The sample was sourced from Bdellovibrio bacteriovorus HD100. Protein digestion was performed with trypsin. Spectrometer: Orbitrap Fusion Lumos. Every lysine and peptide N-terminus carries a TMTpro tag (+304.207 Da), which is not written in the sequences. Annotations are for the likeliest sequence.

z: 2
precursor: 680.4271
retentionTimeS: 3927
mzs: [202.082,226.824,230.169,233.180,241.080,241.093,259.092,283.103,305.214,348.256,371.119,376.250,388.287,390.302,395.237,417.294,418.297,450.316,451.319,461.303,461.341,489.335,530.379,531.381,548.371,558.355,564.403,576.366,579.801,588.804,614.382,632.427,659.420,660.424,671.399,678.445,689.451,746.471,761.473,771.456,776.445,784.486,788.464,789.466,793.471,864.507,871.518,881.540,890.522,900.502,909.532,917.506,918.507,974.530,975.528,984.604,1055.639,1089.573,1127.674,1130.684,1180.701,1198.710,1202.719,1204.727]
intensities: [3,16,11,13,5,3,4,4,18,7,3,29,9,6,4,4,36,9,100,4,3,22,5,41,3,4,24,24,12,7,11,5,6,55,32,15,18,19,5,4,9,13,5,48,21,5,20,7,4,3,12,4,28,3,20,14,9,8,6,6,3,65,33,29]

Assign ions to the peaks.
- 451.319: y1
- 614.382: y2
- 671.399: y3
- 784.486: y4
- 871.518: y5
- 984.604: y6
- 376.250: b1
- 489.335: b2
- 576.366: b3
- 689.451: b4
- 746.471: b5
- 909.532: b6
- 558.355: b3-H2O
- 348.256: a1
- 461.341: a2
- 548.371: a3
- 881.540: a6
- 305.214: tag ion

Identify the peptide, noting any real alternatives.
1. ALSLGYK (prob. 0.99)
Probable co-eluting peptide: LLEEEGNSADNLK, charge 3, m/z 680.71; its peaks: b2 531.381, y2 564.403, b3 660.424, y3 678.445, b4 789.466, y4 793.471, y5 864.507, b5 918.507, b6 975.528, b7 1089.573